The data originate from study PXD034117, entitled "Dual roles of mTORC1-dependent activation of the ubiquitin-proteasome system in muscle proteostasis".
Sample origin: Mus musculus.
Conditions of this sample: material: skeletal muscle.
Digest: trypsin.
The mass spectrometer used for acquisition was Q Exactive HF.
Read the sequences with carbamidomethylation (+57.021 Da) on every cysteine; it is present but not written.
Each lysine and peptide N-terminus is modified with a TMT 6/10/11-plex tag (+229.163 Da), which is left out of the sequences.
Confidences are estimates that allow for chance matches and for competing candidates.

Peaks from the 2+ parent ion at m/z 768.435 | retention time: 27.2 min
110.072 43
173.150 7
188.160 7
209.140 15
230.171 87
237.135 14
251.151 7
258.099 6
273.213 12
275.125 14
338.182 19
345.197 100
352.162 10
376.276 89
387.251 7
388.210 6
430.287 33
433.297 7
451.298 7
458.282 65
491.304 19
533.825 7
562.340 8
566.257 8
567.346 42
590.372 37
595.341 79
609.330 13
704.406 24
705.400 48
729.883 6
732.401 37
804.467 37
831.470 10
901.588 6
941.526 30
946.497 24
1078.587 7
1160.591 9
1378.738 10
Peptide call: DLHHVDVDK
Estimated confidence: 99%
Mods: only the fixed ones | Molecular formula: C62[13C]8H112N16[15N]2O20 | Calculated mass: 1534.8509 Da | Share of listed intensity explained: 87% | Backbone bonds with an ion: 8 of 8 | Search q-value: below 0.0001 | Protein: Titin (Ttn, A2ASS6) | Position in protein: 19204-19212 | Order not shown by the fragments: none
Identified fragments: immonium H = 110.072, internal-HV-CO = 209.140, whole tag = 230.171, internal-HV = 237.135, internal-LH = 251.151, internal-HH = 275.125, b1 = 345.197, internal-HVD = 352.162, y1 = 376.276, internal-LHH = 388.210, a2 = 430.287, b2 = 458.282, y2 = 491.304, a3 = 567.346, y3 = 590.372, b3 = 595.341, a4 = 704.406, y4 = 705.400, b4 = 732.401, y5 = 804.467, b5 = 831.470, y6 = 941.526, b6 = 946.497, y7 = 1078.587, b8 = 1160.591